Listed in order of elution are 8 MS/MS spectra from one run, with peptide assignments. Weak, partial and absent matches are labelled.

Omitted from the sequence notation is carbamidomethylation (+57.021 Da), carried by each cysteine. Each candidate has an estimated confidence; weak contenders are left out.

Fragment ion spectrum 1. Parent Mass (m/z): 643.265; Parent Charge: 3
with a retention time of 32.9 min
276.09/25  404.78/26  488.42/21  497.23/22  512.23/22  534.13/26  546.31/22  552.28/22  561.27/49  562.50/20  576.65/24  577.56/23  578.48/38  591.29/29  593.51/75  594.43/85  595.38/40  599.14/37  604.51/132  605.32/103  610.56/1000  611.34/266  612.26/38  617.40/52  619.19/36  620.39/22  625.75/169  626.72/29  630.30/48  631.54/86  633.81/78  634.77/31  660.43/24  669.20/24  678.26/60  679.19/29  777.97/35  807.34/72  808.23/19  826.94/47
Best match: THSREQSS[Phospho]QESGEETR
Match confidence: 0.35
Not ruled out: THSREQS[Phospho]SQESGEETR (0.30); THS[Phospho]REQSSQESGEETR (0.20); T[Phospho]HSREQSSQESGEETR (0.15)
The site of the modification is ambiguous.
Matched peaks, taking the likeliest candidate: 276.09 (y2), 534.13 (y4), 591.29 (y5), 678.26 (y6), 807.34 (y7), 497.23 (b8++), 561.27 (b9++), 625.75 (b10++), 826.94 (b14++), 512.23 (b9-H3PO4++), 777.97 (b14-H3PO4++), 610.56 (precursor-H3PO4+++), 679.19 (y6 iso1), 808.23 (y7 iso1)

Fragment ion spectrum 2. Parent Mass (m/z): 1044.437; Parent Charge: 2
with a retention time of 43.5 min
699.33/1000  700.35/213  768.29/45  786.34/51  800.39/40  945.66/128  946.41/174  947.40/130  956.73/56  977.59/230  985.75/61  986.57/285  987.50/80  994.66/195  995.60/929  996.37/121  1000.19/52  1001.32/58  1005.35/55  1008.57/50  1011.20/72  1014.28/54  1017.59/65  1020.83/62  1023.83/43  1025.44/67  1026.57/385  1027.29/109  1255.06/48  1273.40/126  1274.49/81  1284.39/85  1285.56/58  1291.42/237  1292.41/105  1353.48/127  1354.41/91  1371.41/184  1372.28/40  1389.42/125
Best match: SASQESTLS[Phospho]DDSTPPSSSPK
Match confidence: 0.30
Not ruled out: S[Phospho]ASQESTLSDDSTPPSSSPK (0.15); SASQEST[Phospho]LSDDSTPPSSSPK (0.15); SASQES[Phospho]TLSDDSTPPSSSPK (0.10)
The site of the modification is ambiguous.
Matched peaks, taking the likeliest candidate: 699.33 (y7), 800.39 (y8), 1284.39 (y12), 1389.42 (b13), 786.34 (b8-H2O), 1291.42 (b13-H3PO4), 1371.41 (b13-H2O), 995.60 (precursor-H3PO4++), 700.35 (y7 iso1), 1285.56 (y12 iso1), 1292.41 (b13-H3PO4 iso1)

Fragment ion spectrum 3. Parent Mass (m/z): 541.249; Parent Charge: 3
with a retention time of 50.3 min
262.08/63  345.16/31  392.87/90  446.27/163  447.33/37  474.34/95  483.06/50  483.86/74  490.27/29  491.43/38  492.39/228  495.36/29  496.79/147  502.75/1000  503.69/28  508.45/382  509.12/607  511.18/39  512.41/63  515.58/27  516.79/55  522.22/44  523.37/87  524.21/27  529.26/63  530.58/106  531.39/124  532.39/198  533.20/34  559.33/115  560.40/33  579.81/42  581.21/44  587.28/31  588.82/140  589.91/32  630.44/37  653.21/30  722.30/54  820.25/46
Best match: GS[Phospho]HSQSSSPGALTLGR
Match confidence: 0.45
Not ruled out: GSHS[Phospho]QSSSPGALTLGR (0.35); GSHSQSSS[Phospho]PGALTLGR (0.10)
The site of the modification is ambiguous.
Matched peaks, taking the likeliest candidate: 345.16 (y3), 446.27 (y4), 559.33 (y5), 392.87 (y8++), 587.28 (y12++), 496.79 (b10++), 532.39 (b11++), 588.82 (b12++), 653.21 (b7-H3PO4), 820.25 (b8-H2O), 523.37 (y11++ or b11-H2O++), 508.45 (precursor-H3PO4+++), 447.33 (y4 iso1), 560.40 (y5 iso1)

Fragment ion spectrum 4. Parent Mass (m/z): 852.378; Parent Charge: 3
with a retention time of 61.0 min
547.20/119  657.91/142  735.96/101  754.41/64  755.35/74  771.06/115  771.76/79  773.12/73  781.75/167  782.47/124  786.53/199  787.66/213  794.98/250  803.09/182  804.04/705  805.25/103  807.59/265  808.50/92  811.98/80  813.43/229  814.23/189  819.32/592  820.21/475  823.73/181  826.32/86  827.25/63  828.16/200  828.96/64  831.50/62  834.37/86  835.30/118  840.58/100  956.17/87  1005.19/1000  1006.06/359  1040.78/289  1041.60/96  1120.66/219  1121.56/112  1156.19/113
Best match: DEACAPTVGALRPCAT[Phospho]YPQQNR
Match confidence: 0.95
Formula: C102H164N33O38PS2
Bond coverage: 7 of 21
Residues the ladder does not order: D1-E2, P6-G9, A10-L11, P13-R22
Matched peaks: 657.91 (y10++), 735.96 (y11++), 828.16 (y13++), 1005.19 (y17++), 1040.78 (y18++), 1120.66 (y19++), 1156.19 (y20++), 547.20 (b5), 807.59 (y14-H3PO4++), 826.32 (b8-H2O), 956.17 (y17-H3PO4++ or y16++)

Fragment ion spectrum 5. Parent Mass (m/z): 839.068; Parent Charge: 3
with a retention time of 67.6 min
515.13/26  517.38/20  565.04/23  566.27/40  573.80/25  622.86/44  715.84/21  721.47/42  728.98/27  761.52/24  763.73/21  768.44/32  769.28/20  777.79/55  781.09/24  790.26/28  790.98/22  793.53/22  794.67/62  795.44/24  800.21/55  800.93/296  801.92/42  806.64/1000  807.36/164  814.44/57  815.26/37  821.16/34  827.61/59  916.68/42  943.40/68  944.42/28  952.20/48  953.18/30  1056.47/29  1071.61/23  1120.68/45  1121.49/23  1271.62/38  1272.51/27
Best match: DRS[Phospho]SSAPNVHINTIEPVNIDEK
Match confidence: 0.30
Not ruled out: DRSSS[Phospho]APNVHINTIEPVNIDEK (0.30); DRSS[Phospho]SAPNVHINTIEPVNIDEK (0.25)
The site of the modification is ambiguous.
Matched peaks, taking the likeliest candidate: 814.44 (y7), 943.40 (y8), 1056.47 (y9), 1271.62 (y11), 761.52 (y13++), 916.68 (y16++), 952.20 (y17++), 800.93 (y21+++), 622.86 (b11++), 1120.68 (b20++), 515.13 (b5-H3PO4), 517.38 (b10-H3PO4++), 573.80 (b11-H3PO4++), 1071.61 (b20-H3PO4++), 806.64 (precursor-H3PO4+++), 815.26 (y7 iso1), 944.42 (y8 iso1), 1272.51 (y11 iso1)

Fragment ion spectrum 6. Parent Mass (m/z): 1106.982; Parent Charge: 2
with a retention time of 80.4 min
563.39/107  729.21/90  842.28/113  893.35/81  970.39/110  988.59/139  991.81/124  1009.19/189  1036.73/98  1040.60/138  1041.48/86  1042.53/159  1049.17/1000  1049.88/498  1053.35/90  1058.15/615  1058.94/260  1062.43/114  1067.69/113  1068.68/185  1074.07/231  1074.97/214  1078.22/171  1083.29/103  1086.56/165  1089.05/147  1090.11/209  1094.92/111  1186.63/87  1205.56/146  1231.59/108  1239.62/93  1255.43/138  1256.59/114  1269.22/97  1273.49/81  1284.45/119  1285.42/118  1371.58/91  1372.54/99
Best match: LGESVQDLSS[Phospho]FDEYSSELK
Match confidence: 0.55
Not ruled out: LGESVQDLS[Phospho]SFDEYSSELK (0.15); LGESVQDLSSFDEYS[Phospho]SELK (0.05); LGESVQDLSSFDEYSS[Phospho]ELK (0.05)
The site of the modification is ambiguous.
Matched peaks, taking the likeliest candidate: 563.39 (y5), 970.39 (y8), 1284.45 (y10), 1371.58 (y11), 729.21 (b7), 842.28 (b8), 1186.63 (y10-H3PO4), 1273.49 (y11-H3PO4), 1058.15 (precursor-H3PO4++), 1285.42 (y10 iso1)

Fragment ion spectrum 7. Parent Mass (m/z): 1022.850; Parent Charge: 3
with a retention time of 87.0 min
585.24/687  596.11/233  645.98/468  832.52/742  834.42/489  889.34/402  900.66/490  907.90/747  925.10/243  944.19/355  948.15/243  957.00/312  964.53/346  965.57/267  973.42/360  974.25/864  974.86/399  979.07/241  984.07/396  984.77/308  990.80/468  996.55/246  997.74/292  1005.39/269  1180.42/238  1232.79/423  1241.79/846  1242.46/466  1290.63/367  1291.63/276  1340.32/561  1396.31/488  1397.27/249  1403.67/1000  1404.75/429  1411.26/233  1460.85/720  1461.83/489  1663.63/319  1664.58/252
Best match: ASALSEHISPVVVIPAEVSS[Phospho]PDSEPVLEK
Match confidence: 0.75
Not ruled out: ASALSEHISPVVVIPAEVS[Phospho]SPDSEPVLEK (0.05); ASALSEHISPVVVIPAEVSSPDS[Phospho]EPVLEK (0.05)
The site of the modification is ambiguous.
Matched peaks, taking the likeliest candidate: 585.24 (y5), 1180.42 (y10), 1663.63 (y15), 832.52 (y15++), 596.11 (b12++), 645.98 (b13++), 1403.67 (b14), 900.66 (b18++), 944.19 (b19++), 1241.79 (b24++), 1396.31 (b27++), 1460.85 (b28++), 996.55 (y9-NH3), 889.34 (y16++ or y17-H3PO4++), 1290.63 (b13 or b26-H3PO4++), 1404.75 (b14 iso1), 1664.58 (y15 iso1)

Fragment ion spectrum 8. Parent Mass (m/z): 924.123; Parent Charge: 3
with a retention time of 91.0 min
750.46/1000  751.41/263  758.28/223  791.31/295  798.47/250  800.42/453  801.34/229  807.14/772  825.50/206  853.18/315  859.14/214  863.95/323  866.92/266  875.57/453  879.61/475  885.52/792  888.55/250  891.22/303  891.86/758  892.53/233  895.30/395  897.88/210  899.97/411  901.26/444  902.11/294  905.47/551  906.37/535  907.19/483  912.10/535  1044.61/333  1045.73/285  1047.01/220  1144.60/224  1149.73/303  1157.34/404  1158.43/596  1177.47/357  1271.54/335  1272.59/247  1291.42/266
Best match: KYDLES[Phospho]ASAILPSSALEDPELGSLGK
Match confidence: 0.50
Not ruled out: KYDLESAS[Phospho]AILPSSALEDPELGSLGK (0.30); KY[Phospho]DLESASAILPSSALEDPELGSLGK (0.05)
The site of the modification is ambiguous.
Matched peaks, taking the likeliest candidate: 800.42 (y8), 1044.61 (y10), 750.46 (y15++), 1158.43 (b10), 1271.54 (b11), 758.28 (b15-H3PO4++), 879.61 (b17-H3PO4++), 807.14 (y16++ or b15++), 863.95 (b16++ or y17++), 891.86 (precursor-H3PO4+++), 801.34 (y8 iso1), 1272.59 (b11 iso1)

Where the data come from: Sample species: Mus musculus. Conditions of this sample: material: hippocampus; time: 9 months of age; extract: TiO2-enriched phosphopeptides. Digestion enzyme: trypsin. Acquired on LTQ Orbitrap Elite with CID. Fragment tolerance: 0.5 m/z.